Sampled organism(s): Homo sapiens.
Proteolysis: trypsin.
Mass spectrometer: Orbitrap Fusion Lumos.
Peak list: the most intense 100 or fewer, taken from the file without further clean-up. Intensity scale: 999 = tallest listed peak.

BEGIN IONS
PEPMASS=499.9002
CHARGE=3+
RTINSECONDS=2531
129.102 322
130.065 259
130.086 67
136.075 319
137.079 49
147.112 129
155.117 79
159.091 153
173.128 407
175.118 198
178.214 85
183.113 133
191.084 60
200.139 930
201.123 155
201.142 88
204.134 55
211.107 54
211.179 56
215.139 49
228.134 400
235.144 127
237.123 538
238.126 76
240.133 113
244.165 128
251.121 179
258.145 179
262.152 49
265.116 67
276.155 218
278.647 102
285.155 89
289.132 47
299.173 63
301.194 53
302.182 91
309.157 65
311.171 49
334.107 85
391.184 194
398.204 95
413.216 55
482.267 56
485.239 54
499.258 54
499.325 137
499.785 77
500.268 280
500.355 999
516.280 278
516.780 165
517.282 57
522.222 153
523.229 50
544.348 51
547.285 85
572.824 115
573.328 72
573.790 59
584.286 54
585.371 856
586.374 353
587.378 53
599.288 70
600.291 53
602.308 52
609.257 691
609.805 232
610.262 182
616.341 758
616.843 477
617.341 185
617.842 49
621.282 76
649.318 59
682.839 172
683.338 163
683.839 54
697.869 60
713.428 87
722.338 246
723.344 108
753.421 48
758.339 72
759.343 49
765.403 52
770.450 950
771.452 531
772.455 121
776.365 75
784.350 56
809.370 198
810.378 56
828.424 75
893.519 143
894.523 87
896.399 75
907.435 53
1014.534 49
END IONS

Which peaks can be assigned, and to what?
147.112 y1 | 276.155 y2 | 391.184 y3 | 522.222 y4 | 609.257 y5 | 722.338 y6 | 809.370 y7 | 896.399 y8 | 258.145 b2 | 129.102 y1-H2O | 130.086 y1-NH3 | 240.133 b2-H2O | 311.171 b3-H2O | 398.204 b4-H2O | 584.286 b5-H2O | 758.339 b7-H2O | 334.107 int. SMD | 159.091 Imm-W | 523.229 y4 13C | 610.262 y5 13C | 723.344 y6 13C | 759.343 b7-H2O 13C | 810.378 y7 13C

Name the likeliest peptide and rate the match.
EKASWSSLSMDEK
Confidence in the match: 0.99
Apparently also in the isolation window: NLGQPVTLR, 2+, precursor 499.29. Ions: 175.118 y1 | 228.134 b2 | 285.155 b3 | 413.216 b4 | 585.371 y5 | 713.428 y6 | 770.450 y7